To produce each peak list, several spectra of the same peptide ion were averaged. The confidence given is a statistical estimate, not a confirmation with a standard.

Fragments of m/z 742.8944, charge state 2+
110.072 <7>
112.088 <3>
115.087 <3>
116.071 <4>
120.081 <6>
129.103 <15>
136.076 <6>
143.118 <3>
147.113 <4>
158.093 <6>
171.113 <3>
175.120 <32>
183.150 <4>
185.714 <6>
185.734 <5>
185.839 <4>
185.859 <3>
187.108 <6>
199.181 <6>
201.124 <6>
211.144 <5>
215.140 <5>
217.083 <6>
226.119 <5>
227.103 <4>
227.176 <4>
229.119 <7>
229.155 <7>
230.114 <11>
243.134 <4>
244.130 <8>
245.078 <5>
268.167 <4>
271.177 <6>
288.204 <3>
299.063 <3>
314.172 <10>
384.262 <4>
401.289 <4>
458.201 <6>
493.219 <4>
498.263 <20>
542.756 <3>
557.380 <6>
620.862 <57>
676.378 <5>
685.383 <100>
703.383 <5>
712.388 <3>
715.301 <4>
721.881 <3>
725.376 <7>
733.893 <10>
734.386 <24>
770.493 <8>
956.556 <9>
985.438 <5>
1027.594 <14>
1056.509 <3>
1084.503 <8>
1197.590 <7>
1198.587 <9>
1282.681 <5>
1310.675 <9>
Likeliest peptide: DEGRAGENVGVLLR
Confidence: 99%
Mods: none; Molecular formula: C61H105N21O22; Calculated mass: 1483.7743 Da; Bonds covered: 10 of 13
What each peak is: 685.383 is y13 2+ | 620.862 is y12 2+ | 175.120 is y1 | 734.386 is precursor-NH3 2+ | 1027.594 is y10 | 733.893 is precursor-H2O 2+ | 956.556 is y9 | 1198.587 is b12 M+1 | 1310.675 is b13 | 1084.503 is b11 | 770.493 is y7 | 1197.590 is b12 | 557.380 is y5 | 458.201 is b4 | 158.093 is y1-NH3 | 217.083 is a2 | 199.181 is internal LL-CO | 271.177 is y2-NH3 | 985.438 is b10 | 676.378 is y13-H2O 2+ | 245.078 is b2 | 1282.681 is a13 | 493.219 is b10 2+ | 715.301 is b7 | 384.262 is y3-NH3 | 401.289 is y3 | 227.176 is internal LL | 1056.509 is a11 | 288.204 is y2 | 542.756 is b11 2+ | 112.088 is imm R-NH3

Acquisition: The sample was prepared from Escherichia coli. For these spectra the fragmentation method was HCD.